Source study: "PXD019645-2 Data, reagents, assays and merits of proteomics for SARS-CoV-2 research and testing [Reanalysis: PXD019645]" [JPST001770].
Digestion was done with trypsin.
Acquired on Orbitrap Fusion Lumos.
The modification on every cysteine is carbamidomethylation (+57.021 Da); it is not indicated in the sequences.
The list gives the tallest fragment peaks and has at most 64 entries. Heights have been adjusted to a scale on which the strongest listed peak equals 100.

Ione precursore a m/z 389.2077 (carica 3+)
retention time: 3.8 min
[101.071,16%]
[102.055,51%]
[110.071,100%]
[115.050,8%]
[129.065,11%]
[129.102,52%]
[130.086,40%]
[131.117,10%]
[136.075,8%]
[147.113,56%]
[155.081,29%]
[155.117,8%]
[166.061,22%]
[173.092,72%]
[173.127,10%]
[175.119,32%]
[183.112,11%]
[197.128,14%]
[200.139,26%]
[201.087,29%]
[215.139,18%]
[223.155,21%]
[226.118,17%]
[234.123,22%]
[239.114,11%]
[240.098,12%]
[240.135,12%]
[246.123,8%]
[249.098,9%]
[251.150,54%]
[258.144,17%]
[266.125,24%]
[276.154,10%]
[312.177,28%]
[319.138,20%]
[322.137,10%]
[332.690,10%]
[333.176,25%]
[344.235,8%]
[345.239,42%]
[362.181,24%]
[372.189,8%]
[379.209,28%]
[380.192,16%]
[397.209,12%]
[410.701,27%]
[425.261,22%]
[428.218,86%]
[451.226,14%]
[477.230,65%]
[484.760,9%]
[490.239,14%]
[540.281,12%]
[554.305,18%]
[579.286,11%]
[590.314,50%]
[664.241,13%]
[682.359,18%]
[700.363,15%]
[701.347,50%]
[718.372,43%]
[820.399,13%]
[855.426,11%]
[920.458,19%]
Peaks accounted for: 175.12 (y1+), 312.18 (y2+), 425.26 (y3+), 554.31 (y4+), 682.36 (y5+), 200.14 (a2+), 101.07 (immonium Q), 102.06 (immonium E), 110.07 (immonium H)
Proposed peptide: NLQQQELHR, 90%
Mods: none | Molecular formula: C48H80N18O16 | Calculated mass: 1164.6000 Da | Bonds covered: 5 of 8 | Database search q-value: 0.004 | Observed mass: 1164.601 Da | Stretches of unproven order: N1-Q4
Further peaks fit a co-eluting peptide: AELHQLSGGEK, 3+, precursor 390.20. Ions: 147.11 (y1+), 201.09 (b2+), 276.15 (y2+), 333.18 (y3+), 451.23 (b4+), 477.23 (y5+), 579.29 (b5+), 590.31 (y6+), 718.37 (y7+), 855.43 (y8+)